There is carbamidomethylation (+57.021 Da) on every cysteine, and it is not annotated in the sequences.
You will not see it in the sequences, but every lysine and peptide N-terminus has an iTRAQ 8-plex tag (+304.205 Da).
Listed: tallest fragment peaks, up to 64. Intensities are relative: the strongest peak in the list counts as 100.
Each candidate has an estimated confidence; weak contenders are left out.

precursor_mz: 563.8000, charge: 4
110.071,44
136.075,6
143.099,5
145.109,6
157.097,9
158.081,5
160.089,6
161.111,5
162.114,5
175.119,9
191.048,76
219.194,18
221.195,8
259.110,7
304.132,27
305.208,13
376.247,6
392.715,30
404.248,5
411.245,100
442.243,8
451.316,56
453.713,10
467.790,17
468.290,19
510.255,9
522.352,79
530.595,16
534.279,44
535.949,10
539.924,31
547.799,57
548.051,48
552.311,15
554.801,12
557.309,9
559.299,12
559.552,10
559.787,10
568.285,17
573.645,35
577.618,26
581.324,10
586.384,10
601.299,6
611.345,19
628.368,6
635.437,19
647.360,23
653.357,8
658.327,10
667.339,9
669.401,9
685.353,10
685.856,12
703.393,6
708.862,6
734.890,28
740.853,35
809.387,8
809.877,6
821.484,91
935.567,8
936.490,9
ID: NDIHVESSFM[+15.9949]HIAK
How sure: near certain
Lower-ranked matches: none
Formula: C85[13C]14H158N26[15N]2O29S
Calculated mass: 2251.1881 Da
Intensity explained: 51%
Bonds covered: 9 of 13
Protein: Ras-related protein Rab-1 (PTTT1_LOCUS31485, A0A8J9SAD2)
Organism: Phaeodactylum tricornutum
Order not shown by the fragments: N1-D2, E6-F9
Fragment ions:
mz,ion
522.352,y2
547.799,prec-64^4+
451.316,y1
548.051,prec-64^4+ M+1
534.279,b2
110.071,immonium H
740.853,b10^2+
573.645,y12^3+
539.924,b11^3+
392.715,b4^2+
734.890,y10^2+
577.618,b12^3+
647.360,b3
635.437,y3
685.856,y9^2+ M+1
559.299,prec-18^4+
685.353,y9^2+
658.327,b9-18^2+
559.552,prec-17^4+
535.949,y11^3+
667.339,b9^2+
442.243,b5^2+
653.357,y9-64^2+
809.387,b11^2+
601.299,b13^3+

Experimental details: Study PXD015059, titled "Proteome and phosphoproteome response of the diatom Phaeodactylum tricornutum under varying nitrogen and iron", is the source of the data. The sample derives from Phaeodactylum tricornutum. Protease: trypsin. Data acquired on LTQ Orbitrap Velos.